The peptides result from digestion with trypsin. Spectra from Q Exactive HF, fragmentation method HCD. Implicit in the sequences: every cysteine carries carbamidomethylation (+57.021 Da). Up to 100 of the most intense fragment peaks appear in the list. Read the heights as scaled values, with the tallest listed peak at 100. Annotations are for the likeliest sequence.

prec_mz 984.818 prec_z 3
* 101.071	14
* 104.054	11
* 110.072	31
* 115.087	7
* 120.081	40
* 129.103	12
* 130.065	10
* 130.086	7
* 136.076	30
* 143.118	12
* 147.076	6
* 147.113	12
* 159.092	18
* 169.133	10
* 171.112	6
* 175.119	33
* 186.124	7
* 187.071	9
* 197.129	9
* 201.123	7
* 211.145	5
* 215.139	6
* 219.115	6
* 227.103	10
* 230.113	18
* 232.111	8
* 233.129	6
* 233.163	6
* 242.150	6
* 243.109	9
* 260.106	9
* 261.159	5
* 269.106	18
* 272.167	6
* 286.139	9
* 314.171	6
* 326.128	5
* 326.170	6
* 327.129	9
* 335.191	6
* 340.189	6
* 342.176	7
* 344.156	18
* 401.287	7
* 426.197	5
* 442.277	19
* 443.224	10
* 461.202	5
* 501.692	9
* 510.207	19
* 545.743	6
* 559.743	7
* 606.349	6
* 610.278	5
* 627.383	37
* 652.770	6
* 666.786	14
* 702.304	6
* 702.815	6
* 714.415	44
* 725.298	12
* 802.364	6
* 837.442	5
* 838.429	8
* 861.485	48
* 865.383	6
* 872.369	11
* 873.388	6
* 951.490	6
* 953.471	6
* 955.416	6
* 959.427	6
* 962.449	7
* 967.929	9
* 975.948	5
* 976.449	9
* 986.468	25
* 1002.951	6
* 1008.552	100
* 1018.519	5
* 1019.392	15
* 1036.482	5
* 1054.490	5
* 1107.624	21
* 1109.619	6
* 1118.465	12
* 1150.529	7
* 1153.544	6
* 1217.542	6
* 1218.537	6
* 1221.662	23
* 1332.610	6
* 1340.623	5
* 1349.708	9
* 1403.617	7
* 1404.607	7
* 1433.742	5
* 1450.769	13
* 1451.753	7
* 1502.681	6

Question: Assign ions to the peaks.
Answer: y1 = 175.12, y3 = 401.29, y5 = 627.38, y6 = 714.42, y7 = 861.49, y8 = 1008.55, y9 = 1107.62, y10 = 1221.66, y11 = 1349.71, y12 = 1450.77, b2 = 269.11, b3 = 326.13, b6 = 610.28, b7 = 725.30, b8 = 872.37, b9 = 1019.39, b9 2+ = 510.21, b10 = 1118.47, b10 2+ = 559.74, b11 = 1217.54, b12 2+ = 666.79, b13 = 1403.62, b13 2+ = 702.30, b14 = 1502.68, b15 2+ = 802.36, y12-NH3 = 1433.74, b9-NH3 2+ = 501.69, b11-CH4SO = 1153.54, int(GL-CO) = 143.12, int(GL) = 171.11, int(DA) = 187.07, int(VT) = 201.12, int(PE) = 227.10, int(TQ) = 230.11, int(QN) = 243.11, int(VDA) = 286.14, int(VVD) = 314.17, int(PEL) = 340.19, int(QNV) = 342.18, int(TQN) = 344.16, int(VTQN) = 443.22, int(FSPE) = 461.20, imm Q = 101.07, imm M = 104.05, imm H = 110.07, imm F = 120.08, b11 isotope = 1218.54

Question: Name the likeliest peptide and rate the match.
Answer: MHGLGNDFM[Oxidation]VVDAVTQNVFFSPELIR - 99%

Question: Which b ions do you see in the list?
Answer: b2, b3, b6, b7, b8, b9, b10, b11, b12, b13, b14 and b15.

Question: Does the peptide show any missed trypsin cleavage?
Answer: No, none.

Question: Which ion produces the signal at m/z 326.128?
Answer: Peak m/z 326.128 -> b3: the first 3 residues (MHG), charge 1+.

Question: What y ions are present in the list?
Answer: y1, y3, y5, y6, y7, y8, y9, y10, y11 and y12.